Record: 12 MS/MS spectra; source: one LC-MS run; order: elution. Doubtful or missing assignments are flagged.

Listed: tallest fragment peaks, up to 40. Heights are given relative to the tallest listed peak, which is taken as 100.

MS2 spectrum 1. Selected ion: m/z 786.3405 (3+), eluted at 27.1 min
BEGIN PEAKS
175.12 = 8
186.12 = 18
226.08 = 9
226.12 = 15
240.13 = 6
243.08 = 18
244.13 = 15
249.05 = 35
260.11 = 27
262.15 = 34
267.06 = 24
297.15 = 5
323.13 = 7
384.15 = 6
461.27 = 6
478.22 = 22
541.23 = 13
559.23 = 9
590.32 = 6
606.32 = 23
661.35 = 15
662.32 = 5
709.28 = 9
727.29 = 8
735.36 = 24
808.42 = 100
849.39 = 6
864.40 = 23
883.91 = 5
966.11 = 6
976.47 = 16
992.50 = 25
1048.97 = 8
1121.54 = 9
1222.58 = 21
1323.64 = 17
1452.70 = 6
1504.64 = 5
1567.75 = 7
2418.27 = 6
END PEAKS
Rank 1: MQNDTAENETTEKEEKSESR selected as M+1
Probability correct: 40%
Alternatives: MQN[Deamidated]DTAENETTEKEEKSESR - 40%
Protein's organism: Homo sapiens
Labelled peaks, taking the likeliest candidate: 175.12 y1 | 243.08 b2-NH3 | 260.11 b2 | 262.15 y2 | 478.22 y4 | 606.32 y5 | 662.32 y11 2+ | 735.36 y6 | 864.40 y7 | 883.91 y15 2+ | 992.50 y8 | 1048.97 y18 2+ | 1121.54 y9 | 1222.58 y10 | 1323.64 y11 | 1452.70 y12

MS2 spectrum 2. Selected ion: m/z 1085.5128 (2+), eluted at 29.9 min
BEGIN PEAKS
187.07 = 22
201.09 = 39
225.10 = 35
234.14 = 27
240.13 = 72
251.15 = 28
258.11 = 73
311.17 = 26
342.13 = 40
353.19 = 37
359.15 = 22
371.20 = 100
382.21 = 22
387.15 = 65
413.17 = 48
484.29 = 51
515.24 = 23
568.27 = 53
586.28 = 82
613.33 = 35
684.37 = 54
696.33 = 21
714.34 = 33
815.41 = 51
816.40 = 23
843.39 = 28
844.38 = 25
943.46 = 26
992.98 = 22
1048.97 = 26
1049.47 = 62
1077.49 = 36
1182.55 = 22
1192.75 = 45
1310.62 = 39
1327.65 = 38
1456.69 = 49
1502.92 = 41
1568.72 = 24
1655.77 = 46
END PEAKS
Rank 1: ADAEKAQEQQQQMAELHSK
Probability correct: 99%
Monoisotopic mass: 2169.0120 Da; Bond coverage: 14 of 18; Protein's organism: Homo sapiens; Order taken from the database: A1-D2, S18-K19
Labelled peaks: 187.07 b2 | 201.09 int AE | 225.10 int HS | 234.14 y2 | 251.15 int LH | 258.11 b3 | 353.19 y3-H2O | 359.15 a4 | 371.20 y3 | 387.15 b4 | 484.29 y4 | 515.24 b5 | 568.27 b6-H2O | 586.28 b6 | 613.33 y5 | 684.37 y6 | 696.33 b7-H2O | 714.34 b7 | 815.41 y7 | 843.39 b8 | 943.46 y8 | 1182.55 y10-NH3 | 1310.62 y11-NH3 | 1327.65 y11 | 1456.69 y12 | 1655.77 y14

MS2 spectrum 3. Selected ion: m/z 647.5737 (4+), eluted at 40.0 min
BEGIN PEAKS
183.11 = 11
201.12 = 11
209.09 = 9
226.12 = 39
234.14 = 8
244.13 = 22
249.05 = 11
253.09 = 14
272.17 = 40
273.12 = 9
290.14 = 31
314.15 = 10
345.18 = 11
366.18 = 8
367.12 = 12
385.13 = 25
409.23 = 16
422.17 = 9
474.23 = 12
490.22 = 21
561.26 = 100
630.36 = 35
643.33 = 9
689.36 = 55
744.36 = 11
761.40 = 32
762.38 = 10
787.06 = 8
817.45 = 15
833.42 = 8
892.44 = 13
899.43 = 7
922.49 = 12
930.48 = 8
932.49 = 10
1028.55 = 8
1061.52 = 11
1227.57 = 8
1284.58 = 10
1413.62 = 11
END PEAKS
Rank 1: LDKENALDRAEQAEADKKAAEDR selected as M+1
Probability correct: 90%
Monoisotopic mass: 2585.2681 Da; Bond coverage: 6 of 22; Protein's organism: Homo sapiens; Order taken from the database: L1-A15, A20-E21, D22-R23
Labelled peaks: 201.12 a2 | 244.13 int DK | 273.12 y2-NH3 | 290.14 y2 | 345.18 y6 2+ | 409.23 y7 2+ | 490.22 y4 | 561.26 y5 | 689.36 y6 | 817.45 y7 | 932.49 y8

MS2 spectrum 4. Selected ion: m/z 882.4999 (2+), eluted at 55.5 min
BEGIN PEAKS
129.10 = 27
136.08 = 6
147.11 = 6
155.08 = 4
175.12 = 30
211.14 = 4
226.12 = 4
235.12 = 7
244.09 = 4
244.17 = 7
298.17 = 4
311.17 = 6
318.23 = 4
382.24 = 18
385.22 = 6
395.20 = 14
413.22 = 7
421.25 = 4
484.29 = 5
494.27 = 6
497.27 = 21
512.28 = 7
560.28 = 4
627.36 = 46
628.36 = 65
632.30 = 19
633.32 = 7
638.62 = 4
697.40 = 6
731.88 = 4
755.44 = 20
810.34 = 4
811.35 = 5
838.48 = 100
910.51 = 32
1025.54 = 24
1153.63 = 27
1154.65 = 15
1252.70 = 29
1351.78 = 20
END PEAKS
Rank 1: GAGAGVVVKDAAAPSQPLR
Probability correct: 90%
Monoisotopic mass: 1762.9690 Da; Bond coverage: 7 of 18; Protein's organism: Homo sapiens; Order taken from the database: G1-V6, P14-L18
Labelled peaks: 175.12 y1 | 311.17 int AAAP | 385.22 a6 | 395.20 b6-H2O | 413.22 b6 | 484.29 a7 | 494.27 b7-H2O | 512.28 b7 | 697.40 y6 | 910.51 y9 | 1025.54 y10 | 1153.63 y11 | 1252.70 y12 | 1351.78 y13

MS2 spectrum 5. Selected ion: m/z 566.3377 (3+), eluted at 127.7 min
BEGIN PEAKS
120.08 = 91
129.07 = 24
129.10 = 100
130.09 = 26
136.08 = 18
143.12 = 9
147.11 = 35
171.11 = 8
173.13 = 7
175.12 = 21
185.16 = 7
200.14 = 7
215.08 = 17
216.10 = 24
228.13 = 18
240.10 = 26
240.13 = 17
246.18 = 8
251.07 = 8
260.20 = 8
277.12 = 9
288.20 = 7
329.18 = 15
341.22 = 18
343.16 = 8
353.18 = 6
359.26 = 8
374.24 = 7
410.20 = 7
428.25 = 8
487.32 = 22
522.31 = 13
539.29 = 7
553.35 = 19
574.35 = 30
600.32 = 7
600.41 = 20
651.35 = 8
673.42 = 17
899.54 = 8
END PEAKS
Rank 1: QQLGIEKEAVLLNLK selected as M+1
Probability correct: 90%
Monoisotopic mass: 1694.9931 Da; Bond coverage: 6 of 14; Protein's organism: Homo sapiens; Order taken from the database: Q1-K7, E8-V10
Labelled peaks: 129.10 y1-H2O | 130.09 y1-NH3 | 147.11 y1 | 240.10 b2-NH3 | 260.20 y2 | 329.18 int KEA | 341.22 int LLN | 353.18 b3-NH3 | 374.24 y3 | 410.20 b4-NH3 | 428.25 int GIEK | 487.32 y4 | 522.31 b5-H2O | 600.41 y5 | 651.35 b6-H2O | 899.54 y8

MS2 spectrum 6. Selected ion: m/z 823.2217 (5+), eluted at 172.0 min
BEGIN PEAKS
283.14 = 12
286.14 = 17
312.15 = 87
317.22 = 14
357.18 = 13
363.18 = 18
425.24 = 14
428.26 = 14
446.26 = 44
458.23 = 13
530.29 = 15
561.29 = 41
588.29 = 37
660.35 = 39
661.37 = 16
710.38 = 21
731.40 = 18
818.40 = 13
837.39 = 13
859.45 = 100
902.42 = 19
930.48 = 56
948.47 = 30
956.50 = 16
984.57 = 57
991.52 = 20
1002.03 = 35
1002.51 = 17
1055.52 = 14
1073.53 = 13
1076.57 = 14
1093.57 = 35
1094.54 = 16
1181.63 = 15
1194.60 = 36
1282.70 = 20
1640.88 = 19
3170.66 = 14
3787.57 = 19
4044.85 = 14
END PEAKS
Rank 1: PVDLSKWSGPLSLQEVDEQPQHPLHVTYAGAAVDELGK selected as M+1
Probability correct: 70%
Alternatives: PVDLSKWSGPLSLQ[Deamidated]EVDEQPQHPLHVTYAGAAVDELGK - 10%; PVDLSKWSGPLSLQEVDEQ[Deamidated]PQHPLHVTYAGAAVDELGK - 5%
Protein's organism: Homo sapiens
Labelled peaks, taking the likeliest candidate: 286.14 int AVD | 312.15 b3 | 317.22 y3 | 357.18 int QEV | 363.18 int PQH | 425.24 b4 | 428.26 y4-H2O | 446.26 y4 | 458.23 int SLQE | 561.29 y5 | 660.35 y6 | 710.38 int PQHPLH | 731.40 y7 | 859.45 y9 | 930.48 y10 | 1002.03 y19 2+ | 1093.57 y11 | 1094.54 b20-H2O 2+ | 1194.60 y12 | 1640.88 y16

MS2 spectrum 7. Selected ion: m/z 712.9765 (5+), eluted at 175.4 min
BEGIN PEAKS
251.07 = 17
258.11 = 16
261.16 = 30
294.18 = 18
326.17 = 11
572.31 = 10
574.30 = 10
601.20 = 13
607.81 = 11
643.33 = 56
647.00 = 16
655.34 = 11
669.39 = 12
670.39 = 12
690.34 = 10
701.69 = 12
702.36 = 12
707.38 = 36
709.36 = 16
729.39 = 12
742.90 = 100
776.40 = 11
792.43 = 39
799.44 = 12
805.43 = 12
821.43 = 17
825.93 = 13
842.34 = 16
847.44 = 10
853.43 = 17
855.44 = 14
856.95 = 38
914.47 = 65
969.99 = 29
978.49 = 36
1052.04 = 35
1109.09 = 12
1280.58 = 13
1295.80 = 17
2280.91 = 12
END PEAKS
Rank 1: FIEQEKAKLEQLFQDEVAKAQQLREEQQR selected as M+1
Probability correct: 90%
Monoisotopic mass: 3558.8431 Da; Bond coverage: 10 of 28; Protein's organism: Homo sapiens; Order taken from the database: F1-I2, E3-L12, Q21-R29
Labelled peaks: 258.11 int EQ | 261.16 b2 | 607.81 y9 2+ | 643.33 y10 2+ | 701.69 y17 3+ | 707.38 y11 2+ | 709.36 prec-NH3 5+ | 729.39 b12 2+ | 742.90 y12 2+ | 792.43 y13 2+ | 856.95 y14 2+ | 914.47 y15 2+ | 969.99 y16-NH3 2+ | 978.49 y16 2+ | 1052.04 y17 2+

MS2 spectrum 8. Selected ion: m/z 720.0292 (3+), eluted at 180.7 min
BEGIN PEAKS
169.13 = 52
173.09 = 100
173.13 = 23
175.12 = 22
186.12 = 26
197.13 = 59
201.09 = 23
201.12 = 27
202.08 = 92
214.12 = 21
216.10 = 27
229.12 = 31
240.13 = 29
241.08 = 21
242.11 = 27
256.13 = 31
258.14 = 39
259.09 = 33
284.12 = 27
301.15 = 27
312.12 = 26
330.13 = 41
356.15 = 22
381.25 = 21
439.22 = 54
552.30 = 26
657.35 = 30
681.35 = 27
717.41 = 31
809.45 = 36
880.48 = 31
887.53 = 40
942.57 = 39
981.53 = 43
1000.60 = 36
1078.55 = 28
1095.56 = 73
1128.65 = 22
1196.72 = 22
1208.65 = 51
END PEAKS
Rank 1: TASNVEEAFINTAKEIYEK selected as M+1
Probability correct: 90%
Monoisotopic mass: 2156.0637 Da; Bond coverage: 9 of 18; Protein's organism: Homo sapiens; Order taken from the database: T1-A2, S3-F9, Y17-K19
Labelled peaks: 173.09 b2 | 242.11 b3-H2O | 258.14 y2-H2O | 301.15 int SNV | 312.12 int EEA-H2O | 330.13 int EEA | 356.15 b4-H2O | 439.22 y3 | 552.30 y4 | 681.35 y5 | 809.45 y6 | 880.48 y7 | 981.53 y8 | 1078.55 y9-NH3 | 1095.56 y9 | 1208.65 y10

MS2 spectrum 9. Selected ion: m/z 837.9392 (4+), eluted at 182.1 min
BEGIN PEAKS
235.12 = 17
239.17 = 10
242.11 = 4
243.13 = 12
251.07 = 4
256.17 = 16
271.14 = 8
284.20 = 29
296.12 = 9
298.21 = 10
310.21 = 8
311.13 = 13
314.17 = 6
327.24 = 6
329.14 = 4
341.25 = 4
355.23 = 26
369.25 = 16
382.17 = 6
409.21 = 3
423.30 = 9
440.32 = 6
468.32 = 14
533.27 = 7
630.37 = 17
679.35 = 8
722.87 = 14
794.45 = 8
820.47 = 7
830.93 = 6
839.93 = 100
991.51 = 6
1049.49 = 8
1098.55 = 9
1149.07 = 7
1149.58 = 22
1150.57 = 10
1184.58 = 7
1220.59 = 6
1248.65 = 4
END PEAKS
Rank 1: VALALLEAQAATGTIMDPHSPESLSVDEAVRR selected as M+1
Probability correct: 90%
Monoisotopic mass: 3346.7191 Da; Bond coverage: 10 of 31; Protein's organism: Homo sapiens; Order taken from the database: V1-L3, L6-A10, G13-D17, P18-H19, P21-D27, E28-R32
Labelled peaks: 235.12 int PH | 243.13 int LE | 256.17 int ALA | 271.14 int AQA | 284.20 b3 | 298.21 int LAL | 311.13 int EAQ-H2O | 314.17 int LEA | 327.24 a4 | 329.14 int EAQ | 355.23 b4 | 369.25 int ALAL | 440.32 a5 | 468.32 b5 | 630.37 y5 | 679.35 y12 2+ | 722.87 y13 2+ | 830.93 y15-H2O 2+ | 839.93 y15 2+ | 1098.55 y20 2+ | 1149.07 y21 2+ | 1184.58 y22 2+

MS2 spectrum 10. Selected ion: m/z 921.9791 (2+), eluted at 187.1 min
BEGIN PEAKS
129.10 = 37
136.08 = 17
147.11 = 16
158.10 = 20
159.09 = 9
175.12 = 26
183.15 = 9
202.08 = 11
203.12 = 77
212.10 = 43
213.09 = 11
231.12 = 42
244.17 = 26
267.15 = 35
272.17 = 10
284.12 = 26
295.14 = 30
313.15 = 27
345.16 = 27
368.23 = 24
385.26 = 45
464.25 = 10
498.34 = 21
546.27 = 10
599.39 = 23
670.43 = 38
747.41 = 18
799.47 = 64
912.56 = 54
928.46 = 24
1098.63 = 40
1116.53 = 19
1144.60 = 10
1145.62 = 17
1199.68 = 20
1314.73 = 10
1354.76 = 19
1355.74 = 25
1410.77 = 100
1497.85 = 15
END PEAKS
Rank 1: MVNSPNTWIEATLPLR selected as M+1
Probability correct: 90%
Monoisotopic mass: 1840.9506 Da; Bond coverage: 11 of 15; Protein's organism: Homo sapiens; Order taken from the database: M1-V2, P5-N6, W8-I9, P14-L15
Labelled peaks: 159.09 immonium W | 175.12 y1 | 202.08 int NS | 203.12 a2 | 212.10 int PN | 231.12 b2 | 295.14 int PNT-H2O | 313.15 int PNT | 345.16 b3 | 368.23 y3-NH3 | 385.26 y3 | 498.34 y4 | 599.39 y5 | 670.43 y6 | 799.47 y7 | 1098.63 y9 | 1199.68 y10 | 1410.77 y12

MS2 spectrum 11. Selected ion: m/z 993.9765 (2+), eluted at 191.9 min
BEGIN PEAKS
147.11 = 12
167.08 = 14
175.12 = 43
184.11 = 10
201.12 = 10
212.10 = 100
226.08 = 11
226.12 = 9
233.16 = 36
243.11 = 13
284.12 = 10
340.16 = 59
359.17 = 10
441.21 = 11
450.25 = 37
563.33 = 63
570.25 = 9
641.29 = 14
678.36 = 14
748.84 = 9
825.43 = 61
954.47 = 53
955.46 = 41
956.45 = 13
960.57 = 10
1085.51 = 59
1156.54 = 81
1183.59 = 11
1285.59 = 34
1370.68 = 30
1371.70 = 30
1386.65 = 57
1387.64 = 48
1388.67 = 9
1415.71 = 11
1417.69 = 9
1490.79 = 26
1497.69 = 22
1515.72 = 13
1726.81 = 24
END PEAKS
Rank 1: FIPNQTEAMEFDIFQR selected as M+1
Probability correct: 90%
Monoisotopic mass: 1984.9353 Da; Bond coverage: 10 of 15; Protein's organism: Homo sapiens; Order taken from the database: F1-Q5, F14-Q15
Labelled peaks: 175.12 y1 | 184.11 int PN-CO | 212.10 int PN | 233.16 a2 | 243.11 int NQ | 340.16 int PNQ | 441.21 int PNQT | 450.25 y3 | 563.33 y4 | 570.25 y9-NH3 2+ | 641.29 int PNQTEA | 678.36 y5 | 748.84 y12-H2O 2+ | 825.43 y6 | 954.47 y7 | 1085.51 y8 | 1156.54 y9 | 1285.59 y10 | 1386.65 y11 | 1497.69 y12-NH3

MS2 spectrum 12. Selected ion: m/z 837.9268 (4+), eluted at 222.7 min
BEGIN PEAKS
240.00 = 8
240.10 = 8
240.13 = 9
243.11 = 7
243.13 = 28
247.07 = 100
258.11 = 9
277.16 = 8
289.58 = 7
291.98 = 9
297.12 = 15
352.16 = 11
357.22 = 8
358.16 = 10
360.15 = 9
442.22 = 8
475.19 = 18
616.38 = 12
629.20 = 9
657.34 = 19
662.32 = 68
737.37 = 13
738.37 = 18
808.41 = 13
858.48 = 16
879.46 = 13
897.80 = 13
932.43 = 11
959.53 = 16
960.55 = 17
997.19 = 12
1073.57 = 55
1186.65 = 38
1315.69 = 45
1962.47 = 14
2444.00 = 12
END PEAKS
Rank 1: DMIDLEANFEKIENELKEINTNQEALKR selected as M+1
Probability correct: 85%
Monoisotopic mass: 3346.6715 Da; Bond coverage: 9 of 27; Protein's organism: Homo sapiens; Order taken from the database: D1-M2, L5-K17, N22-Q23, E24-R28
Labelled peaks: 240.10 int QE-H2O | 243.11 int NQ | 243.13 int LE | 247.07 b2 | 258.11 int QE | 358.16 int DLE | 360.15 b3 | 475.19 b4 | 616.38 y5 | 858.48 y7 | 959.53 y8 | 1073.57 y9 | 1186.65 y10 | 1315.69 y11

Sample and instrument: The sample under study is from Homo sapiens. Recorded for this sample: material: colon mucosa biopsy; clinical group: rheumatoid arthritis, gastrointestinal healthy; method: label-free LC-MS/MS, Q Exactive Plus, positive DDA. The proteins were cleaved with trypsin. Fragmented by HCD.